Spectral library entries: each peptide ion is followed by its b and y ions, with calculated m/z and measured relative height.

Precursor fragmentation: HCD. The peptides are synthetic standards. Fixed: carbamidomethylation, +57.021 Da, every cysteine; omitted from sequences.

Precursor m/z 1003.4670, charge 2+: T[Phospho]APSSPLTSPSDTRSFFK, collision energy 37
1) 147.113=7% y1
2) 294.181=16% y2
3) 441.250=3% y3
4) 528.282=4% y4
5) 542.775=6% y9 2+
6) 586.291=4% y10 2+
7) 636.815=4% y11 2+
8) 684.383=3% y5
9) 741.883=23% y13 2+
10) 785.430=100% y6
11) 877.441=18% y16 2+
12) 900.457=5% y7
13) 912.960=4% y17 2+
14) 987.489=5% y8
15) 1084.542=84% y9
16) 1171.574=56% y10
17) 1272.622=58% y11
18) 1385.706=12% y12
19) 1482.759=63% y13
20) 1569.791=13% y14
21) 1656.823=33% y15
22) 1753.875=5% y16

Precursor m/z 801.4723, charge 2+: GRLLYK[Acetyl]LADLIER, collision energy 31
1) 175.119=45% y1
2) 214.130=10% b2
3) 304.162=4% y2
4) 327.214=4% b3
5) 417.246=2% y3
6) 440.298=2% b4
7) 443.779=5% b7 2+
8) 479.298=2% b8 2+
9) 530.330=91% y4
10) 536.811=8% b9 2+
11) 581.827=2% y9 2+
12) 593.353=5% b10 2+
13) 603.361=4% b5
14) 638.369=2% y10 2+
15) 645.357=7% y5
16) 716.394=14% y6
17) 772.962=5% y12 2+
18) 773.467=8% b6
19) 829.478=19% y7
20) 886.551=6% b7
21) 957.588=5% b8
22) 999.583=15% y8
23) 1072.615=100% b9
24) 1162.647=22% y9
25) 1185.699=16% b10
26) 1275.731=13% y10
27) 1298.783=11% b11
28) 1388.815=14% y11
29) 1427.826=28% b12

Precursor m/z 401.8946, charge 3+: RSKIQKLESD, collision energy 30
1) 134.045=100% y1
2) 221.077=82% y2
3) 243.163=18% b4 2+
4) 244.140=16% b2
5) 307.193=3% b5 2+
6) 371.240=40% b6 2+
7) 372.235=84% b3
8) 427.782=46% b7 2+
9) 485.319=15% b4
10) 492.303=63% b8 2+
11) 535.819=38% b9 2+
12) 591.298=16% y5
13) 613.378=25% b5
14) 719.357=12% y6
15) 741.473=8% b6

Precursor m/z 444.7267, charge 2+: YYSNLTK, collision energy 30
1) 147.113=16% y1
2) 248.160=27% y2
3) 327.134=5% b2
4) 361.245=9% y3
5) 363.195=2% y6 2+
6) 475.287=8% y4
7) 562.320=100% y5
8) 725.383=64% y6

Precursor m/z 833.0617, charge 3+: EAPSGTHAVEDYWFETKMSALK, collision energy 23
1) 147.113=24% y1
2) 201.087=18% b2
3) 260.197=12% y2
4) 389.728=12% y7 2+
5) 527.784=24% y9 2+
6) 620.823=18% y10 2+
7) 677.401=12% y6
8) 702.355=18% y11 2+
9) 722.312=12% b13 2+
10) 759.869=12% y12 2+
11) 778.449=24% y7
12) 850.405=12% b9
13) 873.924=12% y14 2+
14) 907.492=24% y8
15) 909.443=24% y15 2+
16) 977.972=29% y16 2+
17) 1028.496=12% y17 2+
18) 1054.560=41% y9
19) 1057.007=18% y18 2+
20) 1094.475=18% b11
21) 1100.523=18% y19 2+
22) 1149.049=100% y20 2+
23) 1176.036=12% b21 2+
24) 1257.538=24% b12
25) 1443.618=12% b13

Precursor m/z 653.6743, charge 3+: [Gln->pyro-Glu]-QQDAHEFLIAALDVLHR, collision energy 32
1) 175.119=16% y1
2) 213.135=1% y3 2+
3) 240.098=3% b2
4) 262.669=4% y4 2+
5) 312.178=17% y2
6) 320.182=6% y5 2+
7) 355.125=5% b3
8) 376.724=17% y6 2+
9) 412.243=11% y7 2+
10) 420.170=3% b7 2+
11) 425.262=26% y3
12) 447.761=15% y8 2+
13) 476.712=10% b8 2+
14) 504.303=2% y9 2+
15) 524.330=34% y4
16) 533.254=16% b9 2+
17) 563.221=9% b5
18) 568.772=14% b10 2+
19) 604.291=3% b11 2+
20) 639.357=90% y5
21) 692.263=25% b6
22) 752.441=53% y6
23) 767.430=2% y13 2+
24) 823.478=50% y7
25) 839.332=59% b7
26) 894.516=55% y8
27) 952.416=100% b8
28) 1007.600=7% y9
29) 1065.500=35% b9
30) 1120.684=1% y10
31) 1136.537=20% b10
32) 1207.574=13% b11
33) 1435.685=3% b13

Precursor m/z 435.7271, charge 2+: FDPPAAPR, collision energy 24
1) 256.153=10% y5 2+
2) 263.103=5% b2
3) 304.679=100% y6 2+
4) 414.246=2% y4
5) 511.299=17% y5
6) 608.352=18% y6

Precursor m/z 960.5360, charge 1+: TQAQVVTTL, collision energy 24
1) 230.114=8% b2
2) 301.151=6% b3
3) 334.197=2% y3
4) 429.209=32% b4
5) 433.266=2% y4
6) 528.278=95% b5
7) 532.334=6% y5
8) 627.346=100% b6
9) 660.393=8% y6
10) 728.394=47% b7
11) 731.430=7% y7
12) 829.441=32% b8

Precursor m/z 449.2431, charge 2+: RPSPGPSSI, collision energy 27
1) 132.102=41% y1
2) 219.134=58% y2
3) 248.137=2% b5 2+
4) 254.161=41% b2
5) 296.664=11% b6 2+
6) 340.180=8% b7 2+
7) 341.193=23% b3
8) 383.696=7% b8 2+
9) 403.219=11% y4
10) 460.240=2% y5
11) 495.267=100% b5
12) 557.293=14% y6
13) 644.325=7% y7
14) 679.352=83% b7
15) 766.384=82% b8

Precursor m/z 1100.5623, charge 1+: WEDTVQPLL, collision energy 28
1) 245.186=47% y2
2) 316.129=33% b2
3) 342.239=81% y3
4) 431.156=49% b3
5) 470.297=72% y4
6) 532.204=59% b4
7) 631.272=83% b5
8) 759.331=100% b6
9) 856.384=7% b7
10) 969.468=17% b8

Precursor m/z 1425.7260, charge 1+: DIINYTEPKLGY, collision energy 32
1) 229.118=8% b2
2) 342.202=8% b3
3) 352.187=3% y3
4) 456.245=14% b4
5) 480.282=7% y4
6) 577.334=100% y5
7) 619.309=13% b5
8) 706.377=7% y6
9) 720.356=4% b6
10) 807.425=6% y7
11) 849.399=5% b7
12) 970.488=5% y8
13) 1074.547=1% b9
14) 1084.531=5% y9
15) 1187.631=14% b10
16) 1197.615=2% y10
17) 1244.652=5% b11